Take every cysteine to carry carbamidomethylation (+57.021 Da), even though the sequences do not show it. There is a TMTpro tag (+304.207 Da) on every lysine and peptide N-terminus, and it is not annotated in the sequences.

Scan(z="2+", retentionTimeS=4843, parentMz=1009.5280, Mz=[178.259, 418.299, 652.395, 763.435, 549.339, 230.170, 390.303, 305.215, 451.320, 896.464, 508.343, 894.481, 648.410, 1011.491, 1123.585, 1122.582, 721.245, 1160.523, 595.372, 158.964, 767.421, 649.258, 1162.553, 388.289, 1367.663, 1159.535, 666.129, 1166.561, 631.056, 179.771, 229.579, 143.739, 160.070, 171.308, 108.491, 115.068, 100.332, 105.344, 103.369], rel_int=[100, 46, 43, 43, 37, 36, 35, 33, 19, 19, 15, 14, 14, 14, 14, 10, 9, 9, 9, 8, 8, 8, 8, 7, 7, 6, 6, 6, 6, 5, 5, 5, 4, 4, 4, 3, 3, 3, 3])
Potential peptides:
1) IMVDMLDEDGSGK, probability 0.99
Chemical formula: C73[13C]14H146N16[15N]4O29S2
Theoretical neutral mass: 2017.0357 Da
Mass error: +2.8 ppm
Matched intensity: 59%
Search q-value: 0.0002
Protein: Calpain-2 catalytic subunit (Capn2, O08529)
Observed mass: 2017.041 Da
Ions assigned: 418.30 = b1, 652.40 = y4, 763.44 = b4, 549.34 = b2, 390.30 = a1, 305.22 = cleaved tag, 451.32 = y1, 896.46 = y6, 508.34 = y2, 894.48 = b5, 648.41 = b3, 1011.49 = y7, 1123.59 = b7+i, 1122.58 = b7, 595.37 = y3, 767.42 = y5

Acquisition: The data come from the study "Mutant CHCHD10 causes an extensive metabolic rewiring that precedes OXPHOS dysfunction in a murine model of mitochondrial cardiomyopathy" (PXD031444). Organism(s): Mus musculus. Protease: trypsin. Spectra were recorded on Orbitrap Fusion Lumos using HCD fragmentation.